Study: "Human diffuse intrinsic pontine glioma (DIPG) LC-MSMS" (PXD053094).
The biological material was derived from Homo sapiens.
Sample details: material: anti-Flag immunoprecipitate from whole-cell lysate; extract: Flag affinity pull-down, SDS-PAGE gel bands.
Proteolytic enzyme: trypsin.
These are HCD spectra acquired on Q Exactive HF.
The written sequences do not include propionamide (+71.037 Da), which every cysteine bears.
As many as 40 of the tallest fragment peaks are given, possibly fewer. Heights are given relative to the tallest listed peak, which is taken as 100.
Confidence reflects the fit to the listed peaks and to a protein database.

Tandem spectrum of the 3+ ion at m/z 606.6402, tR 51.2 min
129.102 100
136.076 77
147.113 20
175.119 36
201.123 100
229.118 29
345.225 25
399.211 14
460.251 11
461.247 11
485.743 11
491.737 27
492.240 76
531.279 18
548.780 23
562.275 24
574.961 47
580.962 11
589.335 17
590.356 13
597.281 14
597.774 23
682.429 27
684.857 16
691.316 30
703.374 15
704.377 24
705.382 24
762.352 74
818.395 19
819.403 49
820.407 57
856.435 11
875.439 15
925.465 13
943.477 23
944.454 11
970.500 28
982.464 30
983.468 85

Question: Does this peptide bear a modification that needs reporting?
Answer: No, nothing to report.

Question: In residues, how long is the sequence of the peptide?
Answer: The peptide has 15 residues.

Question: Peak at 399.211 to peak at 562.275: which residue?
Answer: The match is tyrosine (Y): gap 163.064, residue mass 163.063.

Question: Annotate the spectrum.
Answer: y1 at 175.119, y3 at 399.211, y4 at 562.275, y5 at 691.316, y6 at 762.352, y7 at 875.439, b7 at 856.435, b8 at 943.477, y8-H2O at 944.454, b8-H2O at 925.465, Imm-Y at 136.076

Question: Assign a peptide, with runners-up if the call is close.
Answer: KILEEENSLAEYHSR, confident, 99%

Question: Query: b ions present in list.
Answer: b7 and b8.

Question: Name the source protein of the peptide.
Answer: Activating signal cointegrator 1 (TRIP4, Q15650), residues 334 to 348.

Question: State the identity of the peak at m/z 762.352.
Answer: That's y6 at m/z 762.352, in other words the last 6 residues (AEYHSR), charge 1+.